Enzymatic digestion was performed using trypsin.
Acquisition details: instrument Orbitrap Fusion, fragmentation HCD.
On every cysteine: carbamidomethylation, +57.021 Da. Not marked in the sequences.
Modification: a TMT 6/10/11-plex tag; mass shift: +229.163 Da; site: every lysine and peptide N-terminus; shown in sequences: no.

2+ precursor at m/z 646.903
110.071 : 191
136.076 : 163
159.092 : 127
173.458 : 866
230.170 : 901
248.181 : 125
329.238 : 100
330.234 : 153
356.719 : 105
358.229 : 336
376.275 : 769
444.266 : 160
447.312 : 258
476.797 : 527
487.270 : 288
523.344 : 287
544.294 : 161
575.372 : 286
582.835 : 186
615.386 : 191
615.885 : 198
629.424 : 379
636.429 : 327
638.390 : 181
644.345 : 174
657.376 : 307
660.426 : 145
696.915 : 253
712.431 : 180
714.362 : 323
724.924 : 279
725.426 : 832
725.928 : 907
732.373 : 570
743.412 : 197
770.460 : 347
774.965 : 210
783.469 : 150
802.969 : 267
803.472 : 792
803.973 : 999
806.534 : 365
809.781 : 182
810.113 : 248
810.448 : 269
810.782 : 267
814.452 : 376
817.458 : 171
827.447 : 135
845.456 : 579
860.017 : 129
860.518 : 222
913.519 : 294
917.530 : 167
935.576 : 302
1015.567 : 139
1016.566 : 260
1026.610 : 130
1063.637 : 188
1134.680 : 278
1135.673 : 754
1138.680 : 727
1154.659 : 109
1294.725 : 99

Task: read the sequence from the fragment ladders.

Precursor record: m/z 646.903 | charge 2+ | neutral mass 1291.791 Da.

y ladder as read from the C-terminus, with water plus a proton (19.018) as the base:
y1 376.275: +357.257 = K(+229.16)
y2 523.344: +147.069 = F
y3 636.429: +113.085 = L/I
y5 806.534: +170.105 = tentatively A + V, or G + L/I, order unknown
y6 935.576: +129.042 = E
The last y ion falls 357.22 short of MH+, which corresponds to Q with the terminal +229.16

With a proton (1.007) as the starting point, the b ladder from the N-terminus reads:
b1 358.229: +357.222 = Q with the terminal +229.16
b2 487.270: +129.041 = E
b3 544.294: +57.024 = G
b4 657.376: +113.082 = L/I
b5 770.460: +113.084 = L/I
b6 917.530: +147.070 = F
Last b ion to whole peptide (MH+, less water): 357.26 = K(+229.16)

QEGILFK matches; calculated mass 1291.791 Da. Note that the steps do not separate L from I.

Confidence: confident
Identified fragments: intact tag 230.17; a1+ 330.23; b1+ 358.23; y1+ 376.28; b2+ 487.27; y2+ 523.34; b3+ 544.29; y3+ 636.43; parent-NH3++ 638.39; b4+ 657.38; b5+ 770.46; y5+ 806.53; b6+ 917.53; y6+ 935.58